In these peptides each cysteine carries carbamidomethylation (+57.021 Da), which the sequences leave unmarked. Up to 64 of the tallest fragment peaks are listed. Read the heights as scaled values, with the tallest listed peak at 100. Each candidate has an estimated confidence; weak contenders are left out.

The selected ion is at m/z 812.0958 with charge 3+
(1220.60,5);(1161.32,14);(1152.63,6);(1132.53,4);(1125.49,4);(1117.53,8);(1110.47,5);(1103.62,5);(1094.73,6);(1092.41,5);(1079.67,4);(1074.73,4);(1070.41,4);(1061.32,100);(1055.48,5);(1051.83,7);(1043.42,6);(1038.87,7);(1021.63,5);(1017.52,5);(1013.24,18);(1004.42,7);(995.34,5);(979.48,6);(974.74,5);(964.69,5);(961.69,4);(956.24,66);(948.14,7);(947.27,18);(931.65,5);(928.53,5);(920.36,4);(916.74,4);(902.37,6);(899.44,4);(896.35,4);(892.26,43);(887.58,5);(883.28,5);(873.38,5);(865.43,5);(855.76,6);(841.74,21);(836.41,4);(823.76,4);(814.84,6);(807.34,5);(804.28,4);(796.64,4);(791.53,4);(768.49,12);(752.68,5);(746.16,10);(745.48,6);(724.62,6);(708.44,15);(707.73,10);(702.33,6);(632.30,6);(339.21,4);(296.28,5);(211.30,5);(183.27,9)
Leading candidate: ISLPIQTFSAINFRETSPEQR (prob. 90%)
PTMs: none
Calculated monoisotopic mass: 2433.2652 Da
Backbone bonds with an ion: 7 of 20
Protein's organism: Pogona vitticeps
Ion assignments:
(1220.60,5) <?>;(1161.32,14) <y20 2+>;(1152.63,6) <?>;(1132.53,4) <y9-NH3>;(1125.49,4) <?>;(1117.53,8) <y19 2+>;(1110.47,5) <?>;(1103.62,5) <?>;(1094.73,6) <?>;(1092.41,5) <?>;(1079.67,4) <?>;(1074.73,4) <?>;(1070.41,4) <?>;(1061.32,100) <y18 2+>;(1055.48,5) <?>;(1051.83,7) <?>;(1043.42,6) <?>;(1038.87,7) <?>;(1021.63,5) <?>;(1017.52,5) <?>;(1013.24,18) <?>;(1004.42,7) <?>;(995.34,5) <?>;(979.48,6) <?>;(974.74,5) <?>;(964.69,5) <?>;(961.69,4) <?>;(956.24,66) <y16 2+>;(948.14,7) <?>;(947.27,18) <y16-H2O 2+ or y16-NH3 2+>;(931.65,5) <?>;(928.53,5) <?>;(920.36,4) <?>;(916.74,4) <?>;(902.37,6) <?>;(899.44,4) <?>;(896.35,4) <?>;(892.26,43) <y15 2+>;(887.58,5) <?>;(883.28,5) <?>;(873.38,5) <?>;(865.43,5) <?>;(855.76,6) <?>;(841.74,21) <y14 2+>;(836.41,4) <?>;(823.76,4) <?>;(814.84,6) <?>;(807.34,5) <?>;(804.28,4) <?>;(796.64,4) <?>;(791.53,4) <?>;(768.49,12) <?>;(752.68,5) <?>;(746.16,10) <?>;(745.48,6) <?>;(724.62,6) <y12 2+>;(708.44,15) <?>;(707.73,10) <y18 3+ or b13-H2O 2+>;(702.33,6) <?>;(632.30,6) <?>;(339.21,4) <?>;(296.28,5) <b3-H2O>;(211.30,5) <?>;(183.27,9) <b2-H2O>

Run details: The sample originates from Pogona vitticeps. Protease for the digest: trypsin. The peptides were measured on Orbitrap Fusion Lumos. MS2 resolution: low (0.5 m/z tolerance).